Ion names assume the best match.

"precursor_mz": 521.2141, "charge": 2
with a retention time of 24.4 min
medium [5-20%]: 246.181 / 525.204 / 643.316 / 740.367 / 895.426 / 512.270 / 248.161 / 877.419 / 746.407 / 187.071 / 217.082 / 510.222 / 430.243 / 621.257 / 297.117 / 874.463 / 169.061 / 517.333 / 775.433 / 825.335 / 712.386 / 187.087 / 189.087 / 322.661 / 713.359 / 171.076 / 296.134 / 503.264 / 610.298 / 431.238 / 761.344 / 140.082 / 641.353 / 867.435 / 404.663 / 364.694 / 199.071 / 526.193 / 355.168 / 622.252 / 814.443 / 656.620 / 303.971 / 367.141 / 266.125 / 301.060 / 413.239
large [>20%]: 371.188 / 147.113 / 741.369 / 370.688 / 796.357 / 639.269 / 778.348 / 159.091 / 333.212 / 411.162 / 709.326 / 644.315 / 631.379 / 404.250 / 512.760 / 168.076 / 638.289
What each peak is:
147.113: y(1)
248.161: y(2)
510.222: y(4)
639.269: y(5)
217.082: b(2)
621.257: y(5)-H2O
761.344: y(6)-CH4SO
404.663: y(6)-NH3++
199.071: b(2)-H2O
189.087: a(2)
159.091: imm(W)
Rank 1: ESWEM[Oxidation]DTK, 99%
Elemental formula: C43H64N10O18S
Share of listed intensity explained: 20%
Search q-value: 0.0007
Source protein: peptidylprolyl isomerase (FKBP5, G3MXV0)
Organism: Bos taurus
Order taken from the database: E1-S2, M5-D6

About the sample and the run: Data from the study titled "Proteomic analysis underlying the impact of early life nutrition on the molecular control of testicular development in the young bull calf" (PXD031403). The specimen is from Bos taurus. The sample: material: testes parenchyma. Enzyme: trypsin. Instrument and fragmentation method: Q Exactive, HCD.